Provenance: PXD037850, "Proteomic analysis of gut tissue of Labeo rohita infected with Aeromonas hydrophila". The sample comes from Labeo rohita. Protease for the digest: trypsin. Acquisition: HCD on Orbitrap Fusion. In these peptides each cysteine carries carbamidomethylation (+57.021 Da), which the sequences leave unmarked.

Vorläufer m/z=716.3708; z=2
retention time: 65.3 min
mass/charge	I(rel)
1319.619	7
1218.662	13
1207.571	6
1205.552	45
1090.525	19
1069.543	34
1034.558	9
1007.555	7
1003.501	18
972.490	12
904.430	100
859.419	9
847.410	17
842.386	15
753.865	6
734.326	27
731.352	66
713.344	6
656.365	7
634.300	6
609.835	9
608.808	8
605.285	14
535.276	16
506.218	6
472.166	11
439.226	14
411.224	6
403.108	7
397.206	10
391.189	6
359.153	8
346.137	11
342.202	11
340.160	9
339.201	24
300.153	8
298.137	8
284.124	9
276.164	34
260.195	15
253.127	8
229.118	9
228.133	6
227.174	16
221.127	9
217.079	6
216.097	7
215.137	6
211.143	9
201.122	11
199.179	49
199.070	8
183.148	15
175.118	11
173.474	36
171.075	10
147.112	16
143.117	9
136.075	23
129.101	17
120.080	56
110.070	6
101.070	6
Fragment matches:
175.118 y_1
199.179 a_2
227.174 b_2
276.164 y_2
300.153 internal GIE
342.202 b_3
359.153 y_6-NH3++
391.189 y_3
411.224 b_4-H2O
506.218 y_4
605.285 y_5
734.326 y_6
847.410 y_7
904.430 y_8
1003.501 y_9
1090.525 y_10
1205.552 y_11
Possible identities:
* ILDSVGIEVDDTR (high, 99%)
PTMs: none | Chemical formula: C60H102N16O24 | Matched intensity: 39% | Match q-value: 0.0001 | Species: Labeo rohita | Precursor neutral mass: 1430.727 Da | Stretches of unproven order: none